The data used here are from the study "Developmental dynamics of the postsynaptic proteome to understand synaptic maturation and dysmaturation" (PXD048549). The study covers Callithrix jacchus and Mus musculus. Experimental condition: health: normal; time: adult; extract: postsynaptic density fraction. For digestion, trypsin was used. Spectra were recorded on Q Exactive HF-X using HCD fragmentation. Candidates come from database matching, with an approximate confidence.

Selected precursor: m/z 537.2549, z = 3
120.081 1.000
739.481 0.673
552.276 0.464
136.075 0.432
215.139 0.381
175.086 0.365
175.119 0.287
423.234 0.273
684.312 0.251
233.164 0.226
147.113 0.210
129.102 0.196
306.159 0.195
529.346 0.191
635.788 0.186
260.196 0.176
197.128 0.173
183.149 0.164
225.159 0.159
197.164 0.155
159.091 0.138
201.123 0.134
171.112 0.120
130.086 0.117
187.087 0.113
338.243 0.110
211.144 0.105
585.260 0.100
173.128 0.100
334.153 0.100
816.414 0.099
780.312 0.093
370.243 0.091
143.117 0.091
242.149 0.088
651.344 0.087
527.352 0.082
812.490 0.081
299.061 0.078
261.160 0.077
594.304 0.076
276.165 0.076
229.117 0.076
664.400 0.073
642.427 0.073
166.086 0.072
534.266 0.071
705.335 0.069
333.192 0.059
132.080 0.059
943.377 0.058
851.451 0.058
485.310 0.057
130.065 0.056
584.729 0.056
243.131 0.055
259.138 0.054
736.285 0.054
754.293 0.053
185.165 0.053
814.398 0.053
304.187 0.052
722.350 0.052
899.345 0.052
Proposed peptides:
1) ELPTAFDYVEFTR + a sodium ion in place of a proton (+21.982 Da) (site open), probability 0.90
Fragment ions: {"imm. F": 120.081, "imm. Y": 136.075, "y1": 175.119, "a2": 215.139, "b2": 243.131, "y2-NH3": 259.138, "y2": 276.165, "y3": 423.234, "y4-H2O": 534.266, "y4": 552.276, "y9 2+": 585.260, "y10 2+": 635.788, "y5": 651.344, "y11 2+": 684.312, "y6": 814.398}